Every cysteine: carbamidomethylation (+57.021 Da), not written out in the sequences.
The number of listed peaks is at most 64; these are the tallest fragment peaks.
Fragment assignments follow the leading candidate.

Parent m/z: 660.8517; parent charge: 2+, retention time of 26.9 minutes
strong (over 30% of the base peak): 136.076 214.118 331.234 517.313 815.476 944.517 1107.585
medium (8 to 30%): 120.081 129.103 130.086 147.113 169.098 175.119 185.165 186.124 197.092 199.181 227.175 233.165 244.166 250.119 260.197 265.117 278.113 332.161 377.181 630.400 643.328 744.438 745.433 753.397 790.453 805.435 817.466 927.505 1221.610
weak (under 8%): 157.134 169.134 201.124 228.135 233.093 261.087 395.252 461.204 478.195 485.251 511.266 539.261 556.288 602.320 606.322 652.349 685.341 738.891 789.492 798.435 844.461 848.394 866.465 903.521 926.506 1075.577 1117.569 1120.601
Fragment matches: y1-H2O (129.103) | y1-NH3 (130.086) | Y immonium (136.076) | y1 (147.113) | a2 (186.124) | b2-NH3 (197.092) | b2 (214.118) | int NI (228.135) | int NY-CO (250.119) | y2 (260.197) | int NY (278.113) | y3 (331.234) | b3 (377.181) | int NYQ(deam)A (478.195) | int ANIW (485.251) | y4 (517.313) | y5 (630.400) | y6 (744.438) | y7 (815.476) | y8 (944.517) | y9 (1107.585)
Candidates:
- VNYQ(deam)ANIWALK | 98%
Mods: deamidation on Q4; Chemical formula: C62H93N15O17; Error: +1.1 ppm; Intensity explained: 62%; Taxon: Homo sapiens; Order taken from the database: V1-N2

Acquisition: The origin of the sample is Homo sapiens. Experimental condition: run type: fraction series; strain: HEK293; material: cells; fraction: 20. Proteins were cut into peptides with trypsin. The data were collected using HCD fragmentation.